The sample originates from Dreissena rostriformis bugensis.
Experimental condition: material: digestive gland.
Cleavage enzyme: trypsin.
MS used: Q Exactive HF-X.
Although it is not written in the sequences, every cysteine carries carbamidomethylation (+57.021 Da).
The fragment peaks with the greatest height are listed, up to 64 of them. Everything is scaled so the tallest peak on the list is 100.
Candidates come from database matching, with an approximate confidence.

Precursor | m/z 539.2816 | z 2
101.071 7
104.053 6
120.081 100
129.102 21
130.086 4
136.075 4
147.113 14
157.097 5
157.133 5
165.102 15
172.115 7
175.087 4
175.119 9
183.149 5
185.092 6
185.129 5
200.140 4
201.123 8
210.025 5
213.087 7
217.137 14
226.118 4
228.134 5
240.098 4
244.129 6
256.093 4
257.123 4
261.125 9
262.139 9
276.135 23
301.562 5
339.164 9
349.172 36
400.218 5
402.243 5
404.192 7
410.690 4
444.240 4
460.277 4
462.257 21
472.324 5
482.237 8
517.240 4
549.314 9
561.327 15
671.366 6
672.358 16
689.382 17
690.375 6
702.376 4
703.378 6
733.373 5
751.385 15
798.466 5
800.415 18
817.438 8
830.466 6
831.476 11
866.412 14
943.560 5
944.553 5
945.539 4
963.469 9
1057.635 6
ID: [+42.0106]-AFQQVLSDK
How sure: confident, 99%
Other candidates: none in contention
Elemental formula: C48H76N12O16; Calculated monoisotopic mass: 1076.5502 Da; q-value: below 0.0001; Protein match: Ethanolaminephosphotransferase 1 (DPMN_083345, A0A9D4BI59); Neutral mass: 1076.549 Da
Ion assignments:
Q immonium 101.07
F immonium 120.08
y1-H2O 129.10
y1-NH3 130.09
y1 147.11
int(QV-CO) 200.14
int(LS) 201.12
int(QV) 228.13
y2-H2O 244.13
int(QQ) 257.12
b2 261.13
y2 262.14
int(FQ) 276.14
y3 349.17
y7-H2O^2 400.22
int(FQQ) 404.19
y4-H2O 444.24
y4 462.26
b4 517.24
y5 561.33
y6-H2O 671.37
y6-NH3 672.36
y6 689.38
y7-NH3 800.42
y7 817.44